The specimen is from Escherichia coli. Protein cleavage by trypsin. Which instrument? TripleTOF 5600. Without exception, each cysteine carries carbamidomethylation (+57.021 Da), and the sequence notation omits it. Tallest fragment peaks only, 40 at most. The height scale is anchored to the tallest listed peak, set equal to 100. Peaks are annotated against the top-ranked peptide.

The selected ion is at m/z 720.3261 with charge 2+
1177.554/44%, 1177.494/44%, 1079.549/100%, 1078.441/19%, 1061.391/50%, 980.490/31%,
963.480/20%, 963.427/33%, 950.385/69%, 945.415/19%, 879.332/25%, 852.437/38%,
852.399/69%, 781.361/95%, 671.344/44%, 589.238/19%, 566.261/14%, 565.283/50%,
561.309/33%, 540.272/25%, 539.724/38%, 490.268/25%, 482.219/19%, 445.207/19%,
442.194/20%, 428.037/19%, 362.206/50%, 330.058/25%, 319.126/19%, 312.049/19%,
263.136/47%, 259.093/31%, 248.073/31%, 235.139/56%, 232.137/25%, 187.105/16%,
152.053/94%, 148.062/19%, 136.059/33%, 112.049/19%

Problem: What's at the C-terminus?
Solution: The residue is arginine (R).

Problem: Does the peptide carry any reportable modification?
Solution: Yes, phosphorylation on S7.

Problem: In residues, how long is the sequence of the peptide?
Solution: Its length is 12 residues.

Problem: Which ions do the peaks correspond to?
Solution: y2 = 232.137, b2 = 263.136, b3 = 362.206, b4 = 490.268, y9^2+ = 539.724, y10-H3PO4^2+ = 540.272, b5 = 561.309, y5 = 565.283, p-H3PO4^2+ = 671.344, y7-H3PO4 = 781.361, y8-H3PO4 = 852.399, y7 = 879.332, y8 = 950.385, y9-NH3 = 1061.391, y9 = 1078.441, y10 = 1177.494

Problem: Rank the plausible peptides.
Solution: YVVQAFS[Phospho]GFEGR (0.99)

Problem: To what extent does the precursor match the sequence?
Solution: Theory gives m/z 720.3214; the error is then +6.5 ppm.

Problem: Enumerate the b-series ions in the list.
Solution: b2, b3, b4 and b5.

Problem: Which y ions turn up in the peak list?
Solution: y2, y5, y7, y8, y9 and y10.